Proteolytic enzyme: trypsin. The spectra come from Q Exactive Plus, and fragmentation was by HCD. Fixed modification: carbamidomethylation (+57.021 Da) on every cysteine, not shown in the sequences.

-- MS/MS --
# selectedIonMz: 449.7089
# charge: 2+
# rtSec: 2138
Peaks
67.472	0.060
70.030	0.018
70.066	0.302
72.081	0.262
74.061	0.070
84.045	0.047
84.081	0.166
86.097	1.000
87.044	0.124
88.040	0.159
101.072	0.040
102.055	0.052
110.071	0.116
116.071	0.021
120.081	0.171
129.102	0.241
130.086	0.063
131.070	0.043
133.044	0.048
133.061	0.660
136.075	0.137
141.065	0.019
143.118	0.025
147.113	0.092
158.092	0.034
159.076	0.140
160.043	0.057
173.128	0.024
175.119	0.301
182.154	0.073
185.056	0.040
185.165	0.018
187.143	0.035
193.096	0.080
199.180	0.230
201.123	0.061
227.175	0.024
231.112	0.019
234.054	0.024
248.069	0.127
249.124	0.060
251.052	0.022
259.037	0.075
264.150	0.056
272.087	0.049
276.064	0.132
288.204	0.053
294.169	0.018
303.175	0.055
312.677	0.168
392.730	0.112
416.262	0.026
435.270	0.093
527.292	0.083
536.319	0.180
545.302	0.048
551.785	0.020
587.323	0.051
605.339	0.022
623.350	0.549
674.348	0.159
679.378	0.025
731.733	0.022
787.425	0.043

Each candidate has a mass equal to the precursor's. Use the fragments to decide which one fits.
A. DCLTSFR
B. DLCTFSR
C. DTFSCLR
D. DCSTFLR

Answer: D
A count of matched b and y ions gives 3 for A, 1 for B, 2 for C and 6 for D.

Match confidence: 0.99
What each peak is: 74.061 immonium T | 86.097 immonium L/I | 88.040 a(1) | 120.081 immonium F | 133.044 immonium C(cam) | 158.092 y(1)-NH3 | 175.119 y(1) | 248.069 a(2) | 276.064 b(2) | 288.204 y(2) | 303.175 y(5)-H2O++ | 435.270 y(3) | 536.319 y(4) | 605.339 y(5)-H2O | 623.350 y(5)